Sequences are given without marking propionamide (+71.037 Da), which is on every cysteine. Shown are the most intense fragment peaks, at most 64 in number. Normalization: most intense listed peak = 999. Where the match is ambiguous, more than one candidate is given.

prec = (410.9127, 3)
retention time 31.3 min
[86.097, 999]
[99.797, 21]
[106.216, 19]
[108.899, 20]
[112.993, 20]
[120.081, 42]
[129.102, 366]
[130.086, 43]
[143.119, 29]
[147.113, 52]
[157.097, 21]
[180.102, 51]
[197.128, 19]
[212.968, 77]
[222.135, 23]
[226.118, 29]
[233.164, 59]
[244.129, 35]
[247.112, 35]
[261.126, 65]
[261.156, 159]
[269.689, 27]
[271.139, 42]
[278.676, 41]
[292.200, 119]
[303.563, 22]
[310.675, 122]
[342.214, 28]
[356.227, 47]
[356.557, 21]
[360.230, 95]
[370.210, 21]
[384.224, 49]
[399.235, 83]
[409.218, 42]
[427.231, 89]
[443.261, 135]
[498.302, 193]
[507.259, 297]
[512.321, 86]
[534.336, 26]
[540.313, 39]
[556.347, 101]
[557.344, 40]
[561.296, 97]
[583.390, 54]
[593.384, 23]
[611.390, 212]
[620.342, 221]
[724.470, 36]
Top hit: VKGVGGIIM[Oxidation]VNK
Estimated confidence: very high
Modifications: oxidation on M9
Calculated mass: 1229.7166 Da
Error: -0.3 ppm
Explained intensity: 71%
Bonds covered: 5 of 11
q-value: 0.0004
Protein match: Isoaspartyl peptidase/L-asparaginase (ASRGL1, Q32LE5)
Location: 259-270
Peak assignments:
immonium L/I	86.097
y1-H2O	129.102
y1-NH3	130.086
y1	147.113
internal GV	157.097
y2-NH3	244.129
internal M[Oxidation]V	247.112
internal IM[Oxidation]	261.126
y2	261.156
internal GVGG	271.139
y5-CH4SO++	278.676
y5++	310.675
y3-H2O	342.214
y4-CH4SO	443.261
b6	498.302
y4	507.259
y5-CH4SO	556.347
a7	583.390
b7	611.390
y5	620.342
b8	724.470

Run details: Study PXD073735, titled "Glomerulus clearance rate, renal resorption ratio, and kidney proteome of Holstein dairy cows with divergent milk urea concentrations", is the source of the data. The sample comes from Bos taurus. Sample conditions: strain: German Holstein; material: kidney cortex and medulla; medium: total mixed ration, 15% crude protein. The proteins underwent trypsin digestion. The spectra were recorded on Q Exactive HF.